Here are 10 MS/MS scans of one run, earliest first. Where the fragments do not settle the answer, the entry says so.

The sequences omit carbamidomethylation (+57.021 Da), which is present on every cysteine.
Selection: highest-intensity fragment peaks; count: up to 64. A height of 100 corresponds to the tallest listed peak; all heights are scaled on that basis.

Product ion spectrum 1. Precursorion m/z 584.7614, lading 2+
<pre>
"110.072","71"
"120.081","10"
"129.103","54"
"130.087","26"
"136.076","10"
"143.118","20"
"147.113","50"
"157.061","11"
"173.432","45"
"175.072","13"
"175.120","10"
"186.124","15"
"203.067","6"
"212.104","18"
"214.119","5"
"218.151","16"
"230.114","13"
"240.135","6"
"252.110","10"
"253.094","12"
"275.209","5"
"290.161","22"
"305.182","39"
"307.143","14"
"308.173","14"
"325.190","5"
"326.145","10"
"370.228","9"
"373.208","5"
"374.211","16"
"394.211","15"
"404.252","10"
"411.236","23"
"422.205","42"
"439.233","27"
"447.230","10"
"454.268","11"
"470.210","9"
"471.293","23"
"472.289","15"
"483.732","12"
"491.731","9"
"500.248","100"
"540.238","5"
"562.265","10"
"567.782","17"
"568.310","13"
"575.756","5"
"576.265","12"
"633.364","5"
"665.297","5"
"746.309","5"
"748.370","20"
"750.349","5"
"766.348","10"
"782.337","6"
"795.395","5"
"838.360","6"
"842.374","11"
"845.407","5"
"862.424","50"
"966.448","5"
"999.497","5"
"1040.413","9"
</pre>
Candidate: unassigned

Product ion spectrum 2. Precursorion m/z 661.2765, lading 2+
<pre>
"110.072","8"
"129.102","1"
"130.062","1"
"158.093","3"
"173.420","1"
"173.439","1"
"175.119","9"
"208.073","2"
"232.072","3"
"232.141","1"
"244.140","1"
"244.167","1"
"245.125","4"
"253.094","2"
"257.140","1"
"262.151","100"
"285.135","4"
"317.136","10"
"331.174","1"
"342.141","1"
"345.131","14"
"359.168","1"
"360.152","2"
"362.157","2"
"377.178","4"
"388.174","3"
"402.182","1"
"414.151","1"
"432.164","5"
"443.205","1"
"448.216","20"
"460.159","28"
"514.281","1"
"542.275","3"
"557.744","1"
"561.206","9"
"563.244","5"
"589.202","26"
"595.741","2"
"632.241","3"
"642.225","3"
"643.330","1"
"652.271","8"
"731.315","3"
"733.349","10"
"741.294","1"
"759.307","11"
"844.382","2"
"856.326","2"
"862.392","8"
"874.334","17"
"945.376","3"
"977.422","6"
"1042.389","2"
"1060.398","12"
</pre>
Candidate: unknown

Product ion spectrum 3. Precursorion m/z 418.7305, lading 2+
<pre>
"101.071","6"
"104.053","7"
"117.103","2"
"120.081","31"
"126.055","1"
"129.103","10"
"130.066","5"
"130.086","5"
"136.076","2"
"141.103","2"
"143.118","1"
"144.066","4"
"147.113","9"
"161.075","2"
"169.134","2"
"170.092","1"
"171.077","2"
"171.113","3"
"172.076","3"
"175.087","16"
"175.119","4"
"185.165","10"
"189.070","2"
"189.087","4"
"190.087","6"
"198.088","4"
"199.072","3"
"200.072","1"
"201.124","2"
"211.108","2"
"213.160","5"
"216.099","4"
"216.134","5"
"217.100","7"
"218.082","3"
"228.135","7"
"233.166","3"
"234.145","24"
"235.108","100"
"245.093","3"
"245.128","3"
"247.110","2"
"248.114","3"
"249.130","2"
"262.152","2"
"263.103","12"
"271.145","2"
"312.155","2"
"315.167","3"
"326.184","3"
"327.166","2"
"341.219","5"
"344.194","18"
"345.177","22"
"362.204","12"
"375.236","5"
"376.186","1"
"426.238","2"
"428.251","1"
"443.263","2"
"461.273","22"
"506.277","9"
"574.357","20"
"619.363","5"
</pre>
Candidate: DFLVQSK
How sure: favoured, 75%
Fragment matches:
<pre>
"101.071","6" Imm-Q
"104.053","7" n/a
"117.103","2" n/a
"120.081","31" Imm-F
"126.055","1" n/a
"129.103","10" y1-H2O
"130.066","5" n/a
"130.086","5" y1-NH3
"136.076","2" n/a
"141.103","2" n/a
"143.118","1" n/a
"144.066","4" n/a
"147.113","9" y1
"161.075","2" n/a
"169.134","2" n/a
"170.092","1" n/a
"171.077","2" n/a
"171.113","3" n/a
"172.076","3" n/a
"175.087","16" n/a
"175.119","4" n/a
"185.165","10" internal LV-CO
"189.070","2" n/a
"189.087","4" n/a
"190.087","6" n/a
"198.088","4" internal QS-H2O
"199.072","3" n/a
"200.072","1" n/a
"201.124","2" n/a
"211.108","2" n/a
"213.160","5" internal LV
"216.099","4" internal QS
"216.134","5" y2-H2O
"217.100","7" n/a
"218.082","3" n/a
"228.135","7" internal VQ
"233.166","3" n/a
"234.145","24" y2
"235.108","100" a2
"245.093","3" b2-H2O
"245.128","3" n/a
"247.110","2" n/a
"248.114","3" n/a
"249.130","2" n/a
"262.152","2" n/a
"263.103","12" b2
"271.145","2" n/a
"312.155","2" n/a
"315.167","3" internal VQS
"326.184","3" n/a
"327.166","2" n/a
"341.219","5" internal LVQ
"344.194","18" y3-H2O
"345.177","22" y3-NH3
"362.204","12" y3
"375.236","5" n/a
"376.186","1" b3
"426.238","2" n/a
"428.251","1" internal LVQS
"443.263","2" y4-H2O
"461.273","22" y4
"506.277","9" n/a
"574.357","20" y5
"619.363","5" n/a
</pre>

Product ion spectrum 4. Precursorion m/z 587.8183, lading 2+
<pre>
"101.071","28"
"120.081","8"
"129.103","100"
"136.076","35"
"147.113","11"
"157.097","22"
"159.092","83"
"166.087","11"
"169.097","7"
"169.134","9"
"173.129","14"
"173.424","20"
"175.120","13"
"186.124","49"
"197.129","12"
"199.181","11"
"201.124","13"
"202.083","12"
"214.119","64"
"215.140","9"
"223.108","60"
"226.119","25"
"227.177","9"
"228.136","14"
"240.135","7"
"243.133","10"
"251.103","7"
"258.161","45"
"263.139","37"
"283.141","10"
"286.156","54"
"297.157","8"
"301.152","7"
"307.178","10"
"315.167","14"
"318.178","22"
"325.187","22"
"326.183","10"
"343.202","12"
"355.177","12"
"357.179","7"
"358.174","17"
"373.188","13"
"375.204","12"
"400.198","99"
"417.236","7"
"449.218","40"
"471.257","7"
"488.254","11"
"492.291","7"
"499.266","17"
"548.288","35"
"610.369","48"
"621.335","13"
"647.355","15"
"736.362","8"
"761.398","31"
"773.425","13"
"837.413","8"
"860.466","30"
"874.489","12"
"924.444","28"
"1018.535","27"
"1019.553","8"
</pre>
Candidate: GVGSLNVVMGNK
How sure: secure, 99%
Fragment matches:
<pre>
"101.071","28" n/a
"120.081","8" n/a
"129.103","100" a2
"136.076","35" n/a
"147.113","11" y1
"157.097","22" b2
"159.092","83" n/a
"166.087","11" n/a
"169.097","7" n/a
"169.134","9" n/a
"173.129","14" n/a
"173.424","20" n/a
"175.120","13" n/a
"186.124","49" a3
"197.129","12" n/a
"199.181","11" n/a
"201.124","13" n/a
"202.083","12" n/a
"214.119","64" b3
"215.140","9" n/a
"223.108","60" n/a
"226.119","25" n/a
"227.177","9" n/a
"228.136","14" n/a
"240.135","7" n/a
"243.133","10" n/a
"251.103","7" n/a
"258.161","45" n/a
"263.139","37" n/a
"283.141","10" b4-H2O
"286.156","54" n/a
"297.157","8" internal SLN-H2O
"301.152","7" b4
"307.178","10" n/a
"315.167","14" internal SLN
"318.178","22" y3
"325.187","22" n/a
"326.183","10" n/a
"343.202","12" n/a
"355.177","12" n/a
"357.179","7" n/a
"358.174","17" n/a
"373.188","13" n/a
"375.204","12" n/a
"400.198","99" n/a
"417.236","7" n/a
"449.218","40" y4
"471.257","7" n/a
"488.254","11" n/a
"492.291","7" n/a
"499.266","17" n/a
"548.288","35" y5
"610.369","48" n/a
"621.335","13" n/a
"647.355","15" y6
"736.362","8" n/a
"761.398","31" y7
"773.425","13" n/a
"837.413","8" n/a
"860.466","30" n/a
"874.489","12" y8
"924.444","28" n/a
"1018.535","27" y10
"1019.553","8" n/a
</pre>

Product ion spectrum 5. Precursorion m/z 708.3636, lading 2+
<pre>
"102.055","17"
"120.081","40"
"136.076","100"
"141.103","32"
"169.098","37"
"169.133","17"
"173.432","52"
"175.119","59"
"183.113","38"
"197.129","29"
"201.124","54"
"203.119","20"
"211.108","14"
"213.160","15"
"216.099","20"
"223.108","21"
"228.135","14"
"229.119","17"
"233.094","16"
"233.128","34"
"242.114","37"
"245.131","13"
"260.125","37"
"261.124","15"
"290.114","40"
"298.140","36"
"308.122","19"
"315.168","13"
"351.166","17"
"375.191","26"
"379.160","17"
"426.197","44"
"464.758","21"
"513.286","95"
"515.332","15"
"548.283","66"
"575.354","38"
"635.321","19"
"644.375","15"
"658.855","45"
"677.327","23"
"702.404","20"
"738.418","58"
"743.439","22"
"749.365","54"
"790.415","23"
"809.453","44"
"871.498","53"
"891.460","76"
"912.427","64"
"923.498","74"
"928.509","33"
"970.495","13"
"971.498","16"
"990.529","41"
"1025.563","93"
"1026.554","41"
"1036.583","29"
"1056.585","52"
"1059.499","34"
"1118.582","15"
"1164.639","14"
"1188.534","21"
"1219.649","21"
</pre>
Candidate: PAEQVTLEPFER
How sure: probable, 90%
Fragment matches:
<pre>
"102.055","17" Imm-E
"120.081","40" Imm-F
"136.076","100" n/a
"141.103","32" a2
"169.098","37" b2
"169.133","17" n/a
"173.432","52" n/a
"175.119","59" y1
"183.113","38" n/a
"197.129","29" n/a
"201.124","54" n/a
"203.119","20" n/a
"211.108","14" n/a
"213.160","15" n/a
"216.099","20" n/a
"223.108","21" n/a
"228.135","14" n/a
"229.119","17" n/a
"233.094","16" n/a
"233.128","34" n/a
"242.114","37" n/a
"245.131","13" n/a
"260.125","37" n/a
"261.124","15" n/a
"290.114","40" n/a
"298.140","36" b3
"308.122","19" n/a
"315.168","13" n/a
"351.166","17" n/a
"375.191","26" n/a
"379.160","17" n/a
"426.197","44" b4
"464.758","21" n/a
"513.286","95" n/a
"515.332","15" n/a
"548.283","66" y4
"575.354","38" n/a
"635.321","19" n/a
"644.375","15" n/a
"658.855","45" n/a
"677.327","23" y5
"702.404","20" n/a
"738.418","58" n/a
"743.439","22" n/a
"749.365","54" n/a
"790.415","23" y6
"809.453","44" n/a
"871.498","53" n/a
"891.460","76" y7
"912.427","64" n/a
"923.498","74" n/a
"928.509","33" n/a
"970.495","13" n/a
"971.498","16" n/a
"990.529","41" y8
"1025.563","93" n/a
"1026.554","41" n/a
"1036.583","29" n/a
"1056.585","52" n/a
"1059.499","34" n/a
"1118.582","15" y9
"1164.639","14" n/a
"1188.534","21" n/a
"1219.649","21" n/a
</pre>
Further peaks fit a co-eluting peptide: VPYGQGAVELVAGR (2+, m/z 708.39): b2 (197.129), y5 (515.332), y6 (644.375), y7 (743.439), y9 (871.498), y11 (1056.585), y12 (1219.649)

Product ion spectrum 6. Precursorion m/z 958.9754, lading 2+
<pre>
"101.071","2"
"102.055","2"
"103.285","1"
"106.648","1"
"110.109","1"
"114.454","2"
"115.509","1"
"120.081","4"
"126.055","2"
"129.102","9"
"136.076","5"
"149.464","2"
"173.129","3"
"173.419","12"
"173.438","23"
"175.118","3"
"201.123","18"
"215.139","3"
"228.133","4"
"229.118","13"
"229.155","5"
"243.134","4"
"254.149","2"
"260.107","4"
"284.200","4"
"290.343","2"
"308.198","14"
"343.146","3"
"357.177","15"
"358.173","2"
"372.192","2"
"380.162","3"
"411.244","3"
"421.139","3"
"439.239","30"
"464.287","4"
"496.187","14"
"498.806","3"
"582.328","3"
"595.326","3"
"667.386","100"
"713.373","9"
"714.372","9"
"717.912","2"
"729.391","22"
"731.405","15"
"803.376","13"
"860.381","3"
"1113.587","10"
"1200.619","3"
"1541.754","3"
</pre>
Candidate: unknown

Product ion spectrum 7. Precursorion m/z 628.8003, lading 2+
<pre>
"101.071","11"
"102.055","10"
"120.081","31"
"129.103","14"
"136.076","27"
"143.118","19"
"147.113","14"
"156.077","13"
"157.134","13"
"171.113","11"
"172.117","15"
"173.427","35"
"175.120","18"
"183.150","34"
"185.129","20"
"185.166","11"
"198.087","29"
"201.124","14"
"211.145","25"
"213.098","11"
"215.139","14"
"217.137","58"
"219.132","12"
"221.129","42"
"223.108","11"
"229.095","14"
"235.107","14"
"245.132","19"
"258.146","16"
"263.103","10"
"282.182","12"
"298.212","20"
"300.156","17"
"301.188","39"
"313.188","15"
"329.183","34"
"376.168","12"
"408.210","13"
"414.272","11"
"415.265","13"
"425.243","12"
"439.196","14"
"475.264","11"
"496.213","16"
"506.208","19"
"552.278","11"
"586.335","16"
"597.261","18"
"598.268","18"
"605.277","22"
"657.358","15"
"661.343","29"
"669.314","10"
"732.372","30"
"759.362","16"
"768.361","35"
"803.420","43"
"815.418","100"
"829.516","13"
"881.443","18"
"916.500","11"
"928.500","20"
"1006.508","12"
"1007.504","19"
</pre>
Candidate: none found

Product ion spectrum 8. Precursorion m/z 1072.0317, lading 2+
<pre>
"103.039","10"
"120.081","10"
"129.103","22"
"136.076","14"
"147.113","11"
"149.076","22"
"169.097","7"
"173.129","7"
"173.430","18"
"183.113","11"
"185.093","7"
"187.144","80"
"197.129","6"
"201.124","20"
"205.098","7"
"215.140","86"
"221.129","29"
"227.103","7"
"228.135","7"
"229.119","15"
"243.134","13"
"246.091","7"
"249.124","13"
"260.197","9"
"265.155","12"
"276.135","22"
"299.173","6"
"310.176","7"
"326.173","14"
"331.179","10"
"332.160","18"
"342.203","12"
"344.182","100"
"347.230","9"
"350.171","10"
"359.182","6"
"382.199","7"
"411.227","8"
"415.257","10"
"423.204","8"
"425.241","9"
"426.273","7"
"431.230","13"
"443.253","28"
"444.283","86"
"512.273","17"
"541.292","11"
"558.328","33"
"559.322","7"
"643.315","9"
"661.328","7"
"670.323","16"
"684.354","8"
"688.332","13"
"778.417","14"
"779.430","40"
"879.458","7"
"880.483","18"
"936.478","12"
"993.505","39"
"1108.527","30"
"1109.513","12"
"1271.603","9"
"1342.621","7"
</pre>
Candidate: unidentified

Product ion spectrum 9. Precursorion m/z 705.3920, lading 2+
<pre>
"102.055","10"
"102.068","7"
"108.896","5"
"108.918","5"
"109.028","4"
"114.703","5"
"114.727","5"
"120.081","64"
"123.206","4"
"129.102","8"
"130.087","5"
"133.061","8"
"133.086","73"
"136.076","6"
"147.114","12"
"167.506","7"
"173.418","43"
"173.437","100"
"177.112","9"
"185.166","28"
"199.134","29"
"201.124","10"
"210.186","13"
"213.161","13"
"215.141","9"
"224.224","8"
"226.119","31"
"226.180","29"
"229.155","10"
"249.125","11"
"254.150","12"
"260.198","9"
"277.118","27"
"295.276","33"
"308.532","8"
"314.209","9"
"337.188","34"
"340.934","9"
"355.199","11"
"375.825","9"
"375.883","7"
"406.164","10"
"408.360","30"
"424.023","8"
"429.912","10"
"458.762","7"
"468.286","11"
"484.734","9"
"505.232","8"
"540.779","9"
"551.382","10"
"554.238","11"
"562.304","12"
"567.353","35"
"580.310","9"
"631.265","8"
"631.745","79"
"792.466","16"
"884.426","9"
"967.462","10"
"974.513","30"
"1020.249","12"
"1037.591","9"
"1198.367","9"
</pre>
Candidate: not identified

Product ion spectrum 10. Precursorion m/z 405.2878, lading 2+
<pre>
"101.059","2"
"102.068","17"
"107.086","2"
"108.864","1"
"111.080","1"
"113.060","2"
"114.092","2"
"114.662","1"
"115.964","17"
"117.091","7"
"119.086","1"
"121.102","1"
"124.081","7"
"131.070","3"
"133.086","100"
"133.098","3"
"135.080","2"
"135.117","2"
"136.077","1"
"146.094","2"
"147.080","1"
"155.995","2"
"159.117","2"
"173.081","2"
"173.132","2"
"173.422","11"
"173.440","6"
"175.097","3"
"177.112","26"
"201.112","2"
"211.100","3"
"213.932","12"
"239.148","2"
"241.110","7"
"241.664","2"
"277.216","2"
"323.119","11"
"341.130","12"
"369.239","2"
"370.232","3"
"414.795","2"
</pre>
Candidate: none found

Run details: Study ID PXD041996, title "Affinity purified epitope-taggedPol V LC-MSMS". Biological source: Arabidopsis thaliana. Experimental condition: strain: T87 cell line; material: cultured cells; genotype: stably expressing 3xFLAG-10xHis-NRPE1 and GFP; extract: anti-FLAG affinity purified Pol V complex; medium: JPL3 medium. Proteolytic enzyme: trypsin. Mass spectrometer: Q Exactive. Fragmentation method: HCD.